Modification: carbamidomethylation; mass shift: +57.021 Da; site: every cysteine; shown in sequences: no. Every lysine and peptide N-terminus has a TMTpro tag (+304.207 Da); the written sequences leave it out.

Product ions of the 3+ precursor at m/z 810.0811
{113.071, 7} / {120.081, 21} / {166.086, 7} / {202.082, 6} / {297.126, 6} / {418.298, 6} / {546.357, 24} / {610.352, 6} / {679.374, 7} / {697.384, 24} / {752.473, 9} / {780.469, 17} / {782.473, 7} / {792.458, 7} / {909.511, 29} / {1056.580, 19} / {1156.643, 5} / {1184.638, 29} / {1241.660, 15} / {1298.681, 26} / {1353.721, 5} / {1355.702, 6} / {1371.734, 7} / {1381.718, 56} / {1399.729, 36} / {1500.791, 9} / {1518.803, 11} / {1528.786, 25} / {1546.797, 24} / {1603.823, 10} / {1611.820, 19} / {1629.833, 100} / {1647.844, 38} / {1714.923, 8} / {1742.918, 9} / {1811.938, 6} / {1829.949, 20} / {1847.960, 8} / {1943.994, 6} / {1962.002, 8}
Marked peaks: Imm-F at 120.081, y1 at 166.086, internal SN at 202.082, y2 at 297.126, b1 at 418.298, b2 at 546.357, a4 at 752.473, b4 at 780.469, b5 at 909.511, b6 at 1056.580, a7 at 1156.643, b7 at 1184.638, b8 at 1241.660, b9 at 1298.681, a10 at 1371.734, b10-H2O at 1381.718, b10 at 1399.729, a11 at 1518.803, b11-H2O at 1528.786, b11 at 1546.797, b12-H2O at 1629.833, b12 at 1647.844, b13-H2O at 1742.918, b14-H2O at 1829.949, b14 at 1847.960, b15-H2O at 1943.994, b15 at 1962.002
Best hit: LQPHEFQGGTFTISNLGMF
Match confidence: near certain, 99%
Formula: C105[13C]7H167N25[15N]2O31S | Calculated monoisotopic mass: 2427.2218 Da | Precursor mass error: -0.1 ppm | Explained intensity: 82% | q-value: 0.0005 | Protein's organism: Rattus norvegicus | Measured neutral mass: 2427.221 Da | Specificity: one end was not made by the enzyme | Residues the ladder does not order: P3-H4, I13-S14, L16-G17

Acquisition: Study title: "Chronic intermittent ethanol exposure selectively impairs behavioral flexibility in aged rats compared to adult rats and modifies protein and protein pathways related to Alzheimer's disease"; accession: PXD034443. The sample comes from Rattus norvegicus. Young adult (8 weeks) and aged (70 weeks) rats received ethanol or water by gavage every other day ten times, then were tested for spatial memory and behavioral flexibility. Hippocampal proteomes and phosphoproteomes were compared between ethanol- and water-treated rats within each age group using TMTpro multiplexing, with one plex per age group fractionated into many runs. Conditions of this sample: material: hippocampus; time: aged (70 weeks old at start); tmt mix: ethanol gavage and water gavage rats; fraction: 10. The protease here was trypsin. The instrument in this experiment was Q Exactive HF.